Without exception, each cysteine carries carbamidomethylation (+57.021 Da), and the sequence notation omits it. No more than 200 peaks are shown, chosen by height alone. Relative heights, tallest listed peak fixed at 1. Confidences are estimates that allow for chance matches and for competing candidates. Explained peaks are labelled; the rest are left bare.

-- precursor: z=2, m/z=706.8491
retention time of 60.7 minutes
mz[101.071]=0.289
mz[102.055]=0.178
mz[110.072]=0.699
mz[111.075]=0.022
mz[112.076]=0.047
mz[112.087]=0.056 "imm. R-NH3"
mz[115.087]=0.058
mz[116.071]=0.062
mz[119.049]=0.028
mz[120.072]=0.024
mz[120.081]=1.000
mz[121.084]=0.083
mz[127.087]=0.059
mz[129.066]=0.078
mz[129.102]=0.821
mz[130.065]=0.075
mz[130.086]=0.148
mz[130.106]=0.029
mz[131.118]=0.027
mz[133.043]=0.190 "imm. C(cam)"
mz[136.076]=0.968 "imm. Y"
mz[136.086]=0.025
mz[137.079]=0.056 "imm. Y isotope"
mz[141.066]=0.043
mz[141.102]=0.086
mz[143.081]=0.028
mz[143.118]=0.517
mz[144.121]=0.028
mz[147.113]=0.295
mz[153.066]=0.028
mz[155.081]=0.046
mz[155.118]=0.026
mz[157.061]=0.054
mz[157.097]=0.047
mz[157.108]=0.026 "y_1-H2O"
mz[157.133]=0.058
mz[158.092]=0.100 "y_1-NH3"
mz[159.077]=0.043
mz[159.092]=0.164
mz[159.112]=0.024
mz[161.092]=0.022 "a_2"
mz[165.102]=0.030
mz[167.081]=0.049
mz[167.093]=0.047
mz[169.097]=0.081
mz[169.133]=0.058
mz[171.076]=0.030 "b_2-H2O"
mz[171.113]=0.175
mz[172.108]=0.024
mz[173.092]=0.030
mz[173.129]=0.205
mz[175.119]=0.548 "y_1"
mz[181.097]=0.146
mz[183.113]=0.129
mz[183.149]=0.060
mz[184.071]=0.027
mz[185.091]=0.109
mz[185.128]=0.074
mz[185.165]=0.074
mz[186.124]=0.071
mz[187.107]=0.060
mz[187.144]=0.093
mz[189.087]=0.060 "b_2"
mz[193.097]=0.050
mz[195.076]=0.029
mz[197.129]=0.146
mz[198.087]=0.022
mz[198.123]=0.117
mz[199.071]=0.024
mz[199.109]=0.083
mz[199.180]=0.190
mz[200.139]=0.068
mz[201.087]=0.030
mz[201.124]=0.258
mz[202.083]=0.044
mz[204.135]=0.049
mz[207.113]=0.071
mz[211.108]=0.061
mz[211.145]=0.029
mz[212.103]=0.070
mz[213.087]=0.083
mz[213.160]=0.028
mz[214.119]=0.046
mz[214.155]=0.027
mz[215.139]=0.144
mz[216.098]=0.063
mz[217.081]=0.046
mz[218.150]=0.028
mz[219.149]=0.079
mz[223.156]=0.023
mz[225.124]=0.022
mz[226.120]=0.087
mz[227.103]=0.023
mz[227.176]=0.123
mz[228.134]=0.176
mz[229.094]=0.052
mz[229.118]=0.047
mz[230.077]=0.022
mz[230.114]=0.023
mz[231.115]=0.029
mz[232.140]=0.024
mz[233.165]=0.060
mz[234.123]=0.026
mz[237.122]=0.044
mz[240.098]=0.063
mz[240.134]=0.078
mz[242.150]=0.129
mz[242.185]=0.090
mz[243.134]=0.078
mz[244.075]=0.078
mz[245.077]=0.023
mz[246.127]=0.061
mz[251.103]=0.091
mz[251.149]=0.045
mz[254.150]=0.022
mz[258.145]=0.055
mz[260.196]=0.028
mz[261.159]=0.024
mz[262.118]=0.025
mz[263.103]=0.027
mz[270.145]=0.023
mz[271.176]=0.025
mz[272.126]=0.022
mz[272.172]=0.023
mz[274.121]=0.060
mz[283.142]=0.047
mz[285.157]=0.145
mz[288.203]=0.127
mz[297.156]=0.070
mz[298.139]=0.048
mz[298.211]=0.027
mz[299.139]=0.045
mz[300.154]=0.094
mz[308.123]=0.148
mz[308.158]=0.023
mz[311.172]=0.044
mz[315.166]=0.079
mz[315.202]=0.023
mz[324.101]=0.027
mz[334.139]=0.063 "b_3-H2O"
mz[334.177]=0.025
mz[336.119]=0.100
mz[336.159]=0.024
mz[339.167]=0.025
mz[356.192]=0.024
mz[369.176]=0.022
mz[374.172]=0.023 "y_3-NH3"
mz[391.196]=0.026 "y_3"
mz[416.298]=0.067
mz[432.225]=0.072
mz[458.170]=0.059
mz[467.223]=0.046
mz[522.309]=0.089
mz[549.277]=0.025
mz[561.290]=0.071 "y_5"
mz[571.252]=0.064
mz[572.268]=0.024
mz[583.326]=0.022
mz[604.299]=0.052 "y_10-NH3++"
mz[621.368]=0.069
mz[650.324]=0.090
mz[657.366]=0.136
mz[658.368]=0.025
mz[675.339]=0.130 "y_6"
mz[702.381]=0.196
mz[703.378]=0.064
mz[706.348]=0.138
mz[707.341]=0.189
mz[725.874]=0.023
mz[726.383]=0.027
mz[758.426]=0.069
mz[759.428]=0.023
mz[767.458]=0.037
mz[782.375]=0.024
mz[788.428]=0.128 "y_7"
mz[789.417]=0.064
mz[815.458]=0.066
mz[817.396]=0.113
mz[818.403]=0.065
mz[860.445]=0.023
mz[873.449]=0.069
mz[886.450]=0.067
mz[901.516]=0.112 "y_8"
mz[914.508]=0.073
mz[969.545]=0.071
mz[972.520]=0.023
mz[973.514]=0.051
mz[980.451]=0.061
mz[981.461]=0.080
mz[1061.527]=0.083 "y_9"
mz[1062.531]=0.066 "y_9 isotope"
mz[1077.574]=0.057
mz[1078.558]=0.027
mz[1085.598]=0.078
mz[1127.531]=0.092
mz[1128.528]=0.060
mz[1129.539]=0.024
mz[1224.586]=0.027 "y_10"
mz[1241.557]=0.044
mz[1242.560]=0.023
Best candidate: STYCLLNGLTDR, 0.99
PTMs: only the fixed ones
Molecular formula: C59H97N17O21S
Calculated monoisotopic mass: 1411.6766 Da
Backbone bonds with an ion: 8 of 11
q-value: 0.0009
Protein: DNA-directed RNA polymerase II subunit RPB2 (POLR2B, P30876)
Residues: 158-169
Organism: Homo sapiens
Precursor neutral mass: 1411.684 Da

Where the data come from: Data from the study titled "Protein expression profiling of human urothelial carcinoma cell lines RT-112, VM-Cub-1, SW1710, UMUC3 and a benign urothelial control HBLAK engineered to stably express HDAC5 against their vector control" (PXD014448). The sample analysed here came from Homo sapiens. Sample details: strain: UM-UC-3; material: cultured cells; genotype: empty vector control; health: urothelial carcinoma; medium: DMEM GlutaMAX with 10% fetal calf serum. Protease for the digest: trypsin. Data were collected with HCD fragmentation on Q Exactive.